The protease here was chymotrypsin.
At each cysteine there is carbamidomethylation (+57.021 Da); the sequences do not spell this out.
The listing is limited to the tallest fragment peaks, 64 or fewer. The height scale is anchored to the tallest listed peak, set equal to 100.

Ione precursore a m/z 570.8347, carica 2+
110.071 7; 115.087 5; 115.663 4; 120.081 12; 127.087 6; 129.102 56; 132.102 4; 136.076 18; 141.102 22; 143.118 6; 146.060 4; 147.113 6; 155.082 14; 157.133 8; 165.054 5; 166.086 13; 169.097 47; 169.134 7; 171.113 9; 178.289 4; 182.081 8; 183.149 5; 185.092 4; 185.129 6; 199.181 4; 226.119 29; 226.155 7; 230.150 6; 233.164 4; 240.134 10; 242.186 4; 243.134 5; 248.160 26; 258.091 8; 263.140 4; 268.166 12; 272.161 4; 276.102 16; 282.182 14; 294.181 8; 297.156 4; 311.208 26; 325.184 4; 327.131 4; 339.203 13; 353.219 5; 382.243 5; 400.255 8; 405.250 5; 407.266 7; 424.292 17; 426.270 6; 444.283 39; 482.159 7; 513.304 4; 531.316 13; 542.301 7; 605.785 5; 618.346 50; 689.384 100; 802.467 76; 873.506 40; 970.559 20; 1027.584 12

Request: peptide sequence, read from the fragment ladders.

For precursor m/z 570.8347 and charge 2+: neutral mass 1139.655 Da.

The y-ion series, read from the C-terminus, with a start of 19.018 (water plus a proton):
y1 147.113: +128.095 = K
y2 248.160: +101.047 = T
y4 444.283: +196.123 = a gap that could be P + V
y5 531.316: +87.033 = S
y6 618.346: +87.030 = S
y7 689.384: +71.038 = A
y8 802.467: +113.083 = L/I
y9 873.506: +71.039 = A
y10 970.559: +97.053 = P
y11 1027.584: +57.025 = G
From the last y ion to the whole peptide (MH+): 113.08 = L/I

Starting from a proton (1.007), the b series reads from the N-terminus:
b2 171.113: +170.106 = a gap that could be A + V, or G + L/I
b3 268.166: +97.053 = P
b4 339.203: +71.037 = A

Sequence with mass gaps: LGPALASS(196.123 Da)TK. Any L could be I.

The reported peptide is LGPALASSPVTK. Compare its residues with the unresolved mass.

The gap of 196.123 is PV, calculated 196.121.
The whole peptide comes to 1139.655 Da, against 1139.655 measured.

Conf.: 99%
Marked peaks:
int. GP-CO	127.087
y1-H2O	129.102
int. PA-CO	141.102
a2	143.118
y1	147.113
int. GP	155.082
int. AL-CO	157.133
int. PA	169.097
b2	171.113
int. SP	185.092
int. AL	185.129
int. GPA	226.119
y2-H2O	230.150
y2	248.160
b3	268.166
int. LAS	272.161
int. PAL	282.182
a4	311.208
b4	339.203
int. PALA	353.219
y4-H2O	426.270
y4	444.283
y5-H2O	513.304
y5	531.316
y6	618.346
y7	689.384
y8	802.467
y9	873.506
y10	970.559
y11	1027.584